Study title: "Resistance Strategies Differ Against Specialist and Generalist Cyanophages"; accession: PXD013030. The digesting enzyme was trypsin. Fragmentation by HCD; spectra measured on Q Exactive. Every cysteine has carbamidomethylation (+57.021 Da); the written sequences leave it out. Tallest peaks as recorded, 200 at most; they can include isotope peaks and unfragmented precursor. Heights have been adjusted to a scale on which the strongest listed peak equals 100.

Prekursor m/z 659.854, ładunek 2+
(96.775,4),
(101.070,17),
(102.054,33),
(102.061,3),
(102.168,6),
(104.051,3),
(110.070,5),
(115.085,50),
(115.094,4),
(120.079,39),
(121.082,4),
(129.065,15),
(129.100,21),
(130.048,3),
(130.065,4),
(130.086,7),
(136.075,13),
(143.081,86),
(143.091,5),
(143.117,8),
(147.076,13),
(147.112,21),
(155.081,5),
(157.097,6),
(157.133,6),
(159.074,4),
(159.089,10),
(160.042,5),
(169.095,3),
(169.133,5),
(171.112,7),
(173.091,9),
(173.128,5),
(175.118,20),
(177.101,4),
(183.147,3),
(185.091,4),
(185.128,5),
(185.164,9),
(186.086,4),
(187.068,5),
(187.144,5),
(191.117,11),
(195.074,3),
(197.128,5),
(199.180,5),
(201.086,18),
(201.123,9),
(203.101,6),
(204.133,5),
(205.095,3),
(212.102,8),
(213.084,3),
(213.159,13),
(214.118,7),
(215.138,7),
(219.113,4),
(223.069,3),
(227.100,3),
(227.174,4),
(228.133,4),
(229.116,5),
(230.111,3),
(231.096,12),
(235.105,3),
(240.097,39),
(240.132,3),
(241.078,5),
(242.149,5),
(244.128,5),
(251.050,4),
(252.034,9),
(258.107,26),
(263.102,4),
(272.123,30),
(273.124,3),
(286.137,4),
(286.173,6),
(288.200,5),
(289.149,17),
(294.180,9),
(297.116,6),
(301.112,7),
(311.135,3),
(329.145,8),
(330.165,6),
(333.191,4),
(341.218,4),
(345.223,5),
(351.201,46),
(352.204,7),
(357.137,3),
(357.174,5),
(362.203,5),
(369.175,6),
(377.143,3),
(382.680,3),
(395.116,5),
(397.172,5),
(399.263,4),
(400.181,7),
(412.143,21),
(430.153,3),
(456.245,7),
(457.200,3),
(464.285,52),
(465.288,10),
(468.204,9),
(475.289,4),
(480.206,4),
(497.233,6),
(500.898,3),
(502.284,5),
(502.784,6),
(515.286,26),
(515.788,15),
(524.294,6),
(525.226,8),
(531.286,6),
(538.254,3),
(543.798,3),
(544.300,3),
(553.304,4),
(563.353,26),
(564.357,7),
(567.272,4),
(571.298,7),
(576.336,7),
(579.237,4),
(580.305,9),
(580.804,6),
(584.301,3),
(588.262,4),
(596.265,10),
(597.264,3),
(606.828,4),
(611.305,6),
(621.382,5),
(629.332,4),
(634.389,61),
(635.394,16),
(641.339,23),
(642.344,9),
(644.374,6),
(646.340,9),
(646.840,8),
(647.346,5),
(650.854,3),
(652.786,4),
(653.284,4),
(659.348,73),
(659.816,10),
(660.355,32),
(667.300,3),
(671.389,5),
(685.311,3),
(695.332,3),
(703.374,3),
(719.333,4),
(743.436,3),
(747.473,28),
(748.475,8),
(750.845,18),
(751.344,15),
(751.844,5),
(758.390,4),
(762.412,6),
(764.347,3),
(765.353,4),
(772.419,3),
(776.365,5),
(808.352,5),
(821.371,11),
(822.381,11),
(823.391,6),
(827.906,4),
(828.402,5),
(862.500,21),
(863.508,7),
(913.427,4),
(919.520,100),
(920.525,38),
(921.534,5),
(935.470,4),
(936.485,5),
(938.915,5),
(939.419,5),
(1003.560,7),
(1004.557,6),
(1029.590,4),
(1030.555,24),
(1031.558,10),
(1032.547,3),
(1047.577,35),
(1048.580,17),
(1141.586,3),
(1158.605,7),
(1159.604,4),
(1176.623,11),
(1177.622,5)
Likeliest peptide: AAEQGDIAVLGFK (prob. 99%)
Modifications: none
Calculated mass: 1317.6929 Da
Precursor neutral mass: 1317.693 Da
Fragment ions: 101.070: imm(Q), 102.054: imm(E), 115.085: a2, 120.079: imm(F), 121.082: imm(F) iso1, 129.100: y1-18, 130.086: y1-17, 143.081: b2, 143.117: internal-AV-28, 147.112: y1, 157.133: internal-IA-28, 171.112: internal-AV, 173.091: internal-AE-28, 177.101: internal-GF-28, 185.128: internal-IA, 185.164: internal-VL-28, 186.086: internal-QG, 201.086: internal-AE, 201.123: internal-DI-28, 205.095: internal-GF, 213.159: internal-VL, 229.116: internal-DI, 230.111: internal-EQ-28, 240.097: internal-EQ-18, 244.128: a3, 258.107: internal-EQ, 272.123: b3, 273.124: b3 iso1, 286.137: internal-GDI, 294.180: y2, 301.112: internal-QGD, 311.135: internal-AEQ-18, 329.145: internal-AEQ, 333.191: y3-18, 341.218: internal-AVLG, 351.201: y3, 352.204: y3 iso1, 357.174: internal-GDIA, 400.181: b4, 430.153: internal-EQGD, 457.200: b5, 464.285: y4, 465.288: y4 iso1, 515.286: y10-18^2, 515.788: y10-18^2 iso1, 524.294: y10^2, 563.353: y5, 564.357: y5 iso1, 580.305: y11-17^2, 580.804: y11-17^2 iso1, 634.389: y6, 635.394: y6 iso1, 667.300: b7-18, 685.311: b7, 747.473: y7, 748.475: y7 iso1, 862.500: y8, 863.508: y8 iso1, 919.520: y9, 920.525: y9 iso1, 921.534: y9 iso2, 1030.555: y10-17, 1031.558: y10-17 iso1, 1047.577: y10, 1048.580: y10 iso1, 1158.605: y11-18, 1159.604: y11-18 iso1, 1176.623: y11, 1177.622: y11 iso1